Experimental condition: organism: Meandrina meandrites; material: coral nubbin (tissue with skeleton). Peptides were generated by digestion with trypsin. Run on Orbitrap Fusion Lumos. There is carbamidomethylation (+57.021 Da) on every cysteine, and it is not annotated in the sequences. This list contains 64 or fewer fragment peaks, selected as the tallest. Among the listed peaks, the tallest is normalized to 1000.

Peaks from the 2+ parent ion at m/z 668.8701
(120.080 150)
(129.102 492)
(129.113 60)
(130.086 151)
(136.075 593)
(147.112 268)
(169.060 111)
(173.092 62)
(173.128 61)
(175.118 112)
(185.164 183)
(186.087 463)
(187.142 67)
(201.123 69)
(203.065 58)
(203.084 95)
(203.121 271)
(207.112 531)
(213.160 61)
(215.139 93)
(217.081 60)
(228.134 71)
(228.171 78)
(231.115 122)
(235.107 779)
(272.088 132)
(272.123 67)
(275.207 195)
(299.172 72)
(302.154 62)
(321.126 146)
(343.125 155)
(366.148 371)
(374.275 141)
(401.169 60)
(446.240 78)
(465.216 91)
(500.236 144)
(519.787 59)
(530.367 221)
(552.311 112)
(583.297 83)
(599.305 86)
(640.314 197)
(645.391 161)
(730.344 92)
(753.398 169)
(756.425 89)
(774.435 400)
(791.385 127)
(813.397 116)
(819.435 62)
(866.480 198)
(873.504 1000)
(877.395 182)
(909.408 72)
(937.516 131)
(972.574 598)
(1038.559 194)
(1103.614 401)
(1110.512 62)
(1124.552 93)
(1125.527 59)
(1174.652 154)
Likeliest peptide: GQITALLGHNGAGK 0.50 or GQITAILGHNGAGK 0.50
The sequence fits with Ile and with Leu.
Labelled peaks (first sequence):
y1-H2O	129.10
y1-NH3	130.09
y1	147.11
b2-NH3	169.06
b2	186.09
b3	299.17
int(GHNG)	366.15
y5	446.24
y11++	519.79
y6	583.30
y7	640.31
y8	753.40
y9	866.48
y10	937.52
y11	1038.56